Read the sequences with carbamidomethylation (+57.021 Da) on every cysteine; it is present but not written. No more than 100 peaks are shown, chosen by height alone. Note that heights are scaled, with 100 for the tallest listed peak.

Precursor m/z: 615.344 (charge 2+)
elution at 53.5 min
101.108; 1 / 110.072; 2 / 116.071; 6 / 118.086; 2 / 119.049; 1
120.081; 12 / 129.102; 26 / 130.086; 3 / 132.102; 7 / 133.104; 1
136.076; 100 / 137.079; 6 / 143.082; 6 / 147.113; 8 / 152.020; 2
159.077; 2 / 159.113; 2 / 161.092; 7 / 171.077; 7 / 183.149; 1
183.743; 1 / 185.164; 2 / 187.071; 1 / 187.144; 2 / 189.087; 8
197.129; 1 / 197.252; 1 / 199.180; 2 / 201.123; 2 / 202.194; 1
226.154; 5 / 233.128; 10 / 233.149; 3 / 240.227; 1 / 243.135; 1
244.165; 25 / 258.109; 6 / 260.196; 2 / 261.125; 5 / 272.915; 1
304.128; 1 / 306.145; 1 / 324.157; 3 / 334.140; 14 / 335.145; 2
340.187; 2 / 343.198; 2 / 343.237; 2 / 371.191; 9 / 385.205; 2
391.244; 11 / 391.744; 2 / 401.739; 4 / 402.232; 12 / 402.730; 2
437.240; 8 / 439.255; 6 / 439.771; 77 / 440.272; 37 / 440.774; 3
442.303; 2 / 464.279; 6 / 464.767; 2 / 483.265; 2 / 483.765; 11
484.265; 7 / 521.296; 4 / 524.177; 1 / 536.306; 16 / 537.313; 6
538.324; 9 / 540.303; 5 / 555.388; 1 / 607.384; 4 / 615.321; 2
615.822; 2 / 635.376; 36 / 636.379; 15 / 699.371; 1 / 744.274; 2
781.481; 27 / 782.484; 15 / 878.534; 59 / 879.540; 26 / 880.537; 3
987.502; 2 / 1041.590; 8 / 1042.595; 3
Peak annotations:
ion	m/z
y1 +K	147.113
y2 +P	244.165
y3 +V	343.237
y4 +V	442.303
y5 +I	555.388
y7 +PE	781.481
y7++	391.244
y8 +P	878.534
y8++	439.771
y9 +Y	1041.590
y9++	521.296
b2 +ST	189.087
y1-H2O	129.102
y1-NH3	130.086
y2-H2O	226.154
b2-H2O	171.077
b3-H2O	334.140
a2	161.092
a3	324.157
VP internal	197.129
YP-CO internal	233.128
EI internal	243.135
YP internal	261.125
PEI internal	340.187
PPEI internal	437.240
PEIV internal	439.255
PPEIV internal	536.306
PEIVV internal	538.324
PPEIVV internal	635.376
imm. K	101.108
imm. Y	136.076
imm. Y iso1	137.079
b3-H2O iso1	335.145
y7++ iso1	391.744
y8++ iso1	440.272
y8++ iso2	440.774
PPEIV internal iso1	537.313
PPEIVV internal iso1	636.379
y7 iso1	782.484
y8 iso1	879.540
y8 iso2	880.537
y9 iso1	1042.595
First choice: STYPPEIVVPK
Confidence: confident, 99%
Explained intensity: 80%; Cleavages seen: 8 of 10; Protein: Phosphatidylinositol-3,5-bisphosphate 3-phosphatase MTMR8 (MTMR8, Q96EF0); Protein's organism: Homo sapiens; Measured neutral mass: 1228.673 Da; Residues the ladder does not order: S1-T2, P5-E6

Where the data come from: Taxon: Homo sapiens. Sample conditions: strain: SUP-B15; material: cells; extract: HLA class I bound peptides (immunoprecipitation); method: Q Exactive. Ion dissociation was performed by HCD.